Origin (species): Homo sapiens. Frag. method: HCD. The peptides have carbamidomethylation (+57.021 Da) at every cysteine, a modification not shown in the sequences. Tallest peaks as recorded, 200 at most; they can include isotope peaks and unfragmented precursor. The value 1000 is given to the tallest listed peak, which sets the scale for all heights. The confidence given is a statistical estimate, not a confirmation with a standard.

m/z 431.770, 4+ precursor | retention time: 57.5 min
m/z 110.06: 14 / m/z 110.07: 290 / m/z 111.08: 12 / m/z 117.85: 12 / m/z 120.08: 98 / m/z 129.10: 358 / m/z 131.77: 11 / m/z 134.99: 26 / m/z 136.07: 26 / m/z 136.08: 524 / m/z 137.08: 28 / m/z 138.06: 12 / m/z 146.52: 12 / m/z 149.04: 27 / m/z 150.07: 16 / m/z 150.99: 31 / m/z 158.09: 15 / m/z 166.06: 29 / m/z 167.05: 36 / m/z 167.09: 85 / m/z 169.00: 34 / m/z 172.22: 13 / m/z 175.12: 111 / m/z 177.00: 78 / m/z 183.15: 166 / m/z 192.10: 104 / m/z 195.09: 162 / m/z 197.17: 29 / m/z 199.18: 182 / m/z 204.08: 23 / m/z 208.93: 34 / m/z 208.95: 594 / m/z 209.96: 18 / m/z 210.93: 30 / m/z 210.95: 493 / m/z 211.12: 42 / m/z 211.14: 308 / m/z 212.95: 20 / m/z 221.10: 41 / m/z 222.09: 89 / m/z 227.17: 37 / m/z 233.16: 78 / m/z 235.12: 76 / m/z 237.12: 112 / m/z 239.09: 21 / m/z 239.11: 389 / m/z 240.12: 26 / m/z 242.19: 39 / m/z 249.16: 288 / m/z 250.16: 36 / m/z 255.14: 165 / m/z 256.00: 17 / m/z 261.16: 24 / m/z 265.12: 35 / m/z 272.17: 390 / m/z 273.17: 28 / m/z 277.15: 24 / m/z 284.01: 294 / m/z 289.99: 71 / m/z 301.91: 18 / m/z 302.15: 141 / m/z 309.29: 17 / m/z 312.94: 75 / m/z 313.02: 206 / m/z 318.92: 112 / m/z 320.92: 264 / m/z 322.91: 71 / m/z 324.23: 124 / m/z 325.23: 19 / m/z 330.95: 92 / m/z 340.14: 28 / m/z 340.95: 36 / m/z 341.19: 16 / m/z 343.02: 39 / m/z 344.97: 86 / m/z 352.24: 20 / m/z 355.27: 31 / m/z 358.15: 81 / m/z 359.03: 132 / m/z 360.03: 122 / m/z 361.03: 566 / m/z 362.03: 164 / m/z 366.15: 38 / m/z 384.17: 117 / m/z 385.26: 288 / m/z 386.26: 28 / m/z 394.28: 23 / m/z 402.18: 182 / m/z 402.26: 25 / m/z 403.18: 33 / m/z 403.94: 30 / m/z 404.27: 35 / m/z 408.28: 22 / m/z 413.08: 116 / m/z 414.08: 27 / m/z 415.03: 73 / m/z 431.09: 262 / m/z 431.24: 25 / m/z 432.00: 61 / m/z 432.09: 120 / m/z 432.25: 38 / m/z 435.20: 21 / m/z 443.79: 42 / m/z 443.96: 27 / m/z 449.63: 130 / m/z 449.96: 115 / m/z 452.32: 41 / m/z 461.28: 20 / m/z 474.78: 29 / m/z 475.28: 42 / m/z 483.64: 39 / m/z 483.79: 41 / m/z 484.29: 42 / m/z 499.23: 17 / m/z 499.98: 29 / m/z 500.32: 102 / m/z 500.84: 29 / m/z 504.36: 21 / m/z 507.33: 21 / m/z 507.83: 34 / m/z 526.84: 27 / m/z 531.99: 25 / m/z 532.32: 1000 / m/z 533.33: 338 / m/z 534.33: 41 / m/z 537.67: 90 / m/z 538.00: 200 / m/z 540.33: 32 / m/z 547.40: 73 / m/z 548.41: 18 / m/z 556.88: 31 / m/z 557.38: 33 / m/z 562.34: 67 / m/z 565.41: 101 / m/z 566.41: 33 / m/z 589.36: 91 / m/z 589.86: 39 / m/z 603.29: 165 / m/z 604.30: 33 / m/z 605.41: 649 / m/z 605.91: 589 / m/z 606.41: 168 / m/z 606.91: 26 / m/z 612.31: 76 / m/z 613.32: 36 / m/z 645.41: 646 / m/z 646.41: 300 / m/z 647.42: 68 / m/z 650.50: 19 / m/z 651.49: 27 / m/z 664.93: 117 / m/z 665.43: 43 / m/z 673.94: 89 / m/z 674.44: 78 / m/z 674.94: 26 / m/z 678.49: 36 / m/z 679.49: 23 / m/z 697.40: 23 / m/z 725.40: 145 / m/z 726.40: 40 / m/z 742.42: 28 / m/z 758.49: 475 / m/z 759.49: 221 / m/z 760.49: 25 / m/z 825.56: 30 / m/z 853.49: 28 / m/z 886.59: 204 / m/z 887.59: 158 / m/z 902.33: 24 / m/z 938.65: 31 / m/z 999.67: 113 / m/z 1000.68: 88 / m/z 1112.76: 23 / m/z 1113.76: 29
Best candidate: LYTHPLIKLLFLPR
Chance of being right: 0.99
Modifications: none; Share of listed intensity explained: 59%; Backbone bonds with an ion: 13 of 13; Protein: Cytosolic arginine sensor for mTORC1 subunit 1 (CASTOR1, Q8WTX7); Residues: 22-35; Stretches of unproven order: none
Peak annotations: 110.07 = immonium H; 111.08 = immonium H 13C; 120.08 = immonium F; 136.08 = immonium Y; 137.08 = immonium Y 13C; 158.09 = y(1)-NH3; 175.12 = y(1); 183.15 = int(PL-CO); 199.18 = int(LI-CO); 211.12 = int(TH-CO); 211.14 = int(PL); 221.10 = int(TH-H2O); 227.17 = int(LI); 233.16 = int(LF-CO); 235.12 = int(HP); 237.12 = int(YT-CO); 239.11 = int(TH); 240.12 = int(TH) 13C; 242.19 = int(IK); 249.16 = a(2); 250.16 = a(2) 13C; 255.14 = y(2)-NH3; 261.16 = int(LF); 265.12 = int(YT); 272.17 = y(2); 273.17 = y(2) 13C; 277.15 = b(2); 324.23 = int(PLI); 325.23 = int(PLI) 13C; 355.27 = int(LIK); 384.17 = int(YTH-H2O); 385.26 = y(3); 386.26 = y(3) 13C; 402.18 = int(YTH); 403.18 = int(YTH) 13C; 403.94 = y(10)+++; 404.27 = y(10)+++ 13C; 443.79 = y(7)++; 449.63 = y(11)+++; 449.96 = y(11)+++ 13C; 452.32 = int(PLIK); 461.28 = int(HPLI); 483.79 = b(8)++; 484.29 = b(8)++ 13C; 499.23 = int(YTHP); 532.32 = y(4); 533.33 = y(4) 13C; 534.33 = y(4) 13C2; 537.67 = y(13)+++; 540.33 = b(9)++; 556.88 = y(9)++; 557.38 = y(9)++ 13C; 565.41 = int(PLIKL); 566.41 = int(PLIKL) 13C; 605.41 = y(10)++; 605.91 = y(10)++ 13C; 606.41 = y(10)++ 13C2; 612.31 = b(5); 613.32 = b(5) 13C; 645.41 = y(5); 646.41 = y(5) 13C; 647.42 = y(5) 13C2; 673.94 = y(11)++; 674.44 = y(11)++ 13C; 678.49 = int(PLIKLL); 697.40 = a(6); 725.40 = b(6); 726.40 = b(6) 13C; 758.49 = y(6); 759.49 = y(6) 13C; 886.59 = y(7); 887.59 = y(7) 13C; 999.67 = y(8); 1000.68 = y(8) 13C; 1112.76 = y(9); 1113.76 = y(9) 13C